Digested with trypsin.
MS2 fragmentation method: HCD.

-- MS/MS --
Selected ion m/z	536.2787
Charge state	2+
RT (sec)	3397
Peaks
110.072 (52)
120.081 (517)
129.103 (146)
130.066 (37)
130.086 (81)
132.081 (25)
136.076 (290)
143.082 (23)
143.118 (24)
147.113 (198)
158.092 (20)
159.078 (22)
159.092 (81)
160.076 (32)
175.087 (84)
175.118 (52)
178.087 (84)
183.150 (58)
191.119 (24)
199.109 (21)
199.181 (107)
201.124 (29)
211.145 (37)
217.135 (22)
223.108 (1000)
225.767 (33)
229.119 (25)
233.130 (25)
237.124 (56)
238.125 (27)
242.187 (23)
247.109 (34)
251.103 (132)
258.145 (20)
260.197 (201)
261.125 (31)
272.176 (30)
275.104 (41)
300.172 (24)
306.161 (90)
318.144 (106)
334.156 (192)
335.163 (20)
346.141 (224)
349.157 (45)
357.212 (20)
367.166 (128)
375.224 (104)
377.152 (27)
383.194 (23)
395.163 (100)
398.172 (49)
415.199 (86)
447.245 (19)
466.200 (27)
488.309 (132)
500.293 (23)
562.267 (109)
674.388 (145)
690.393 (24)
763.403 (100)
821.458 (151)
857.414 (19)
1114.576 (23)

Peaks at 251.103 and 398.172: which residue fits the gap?
Taking the difference yields 147.069, in agreement with phenylalanine (F), residue mass 147.068.

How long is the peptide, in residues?
It has 8 residues.

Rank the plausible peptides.
SYFWLDIK 99%

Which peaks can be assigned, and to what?
120.081: imm. F, 129.103: y1-H2O, 130.086: y1-NH3, 136.076: imm. Y, 147.113: y1, 159.092: imm. W, 201.124: int. LD-CO, 223.108: a2, 229.119: int. LD, 242.187: y2-H2O, 251.103: b2, 260.197: y2, 272.176: int. WL-CO, 300.172: int. WL, 306.161: int. FW-CO, 334.156: int. FW, 357.212: y3-H2O, 375.224: y3, 398.172: b3, 415.199: int. WLD, 488.309: y4, 562.267: int. FWLD, 674.388: y5, 821.458: y6

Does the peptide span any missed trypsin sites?
It has none.

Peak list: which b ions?
b2 and b3.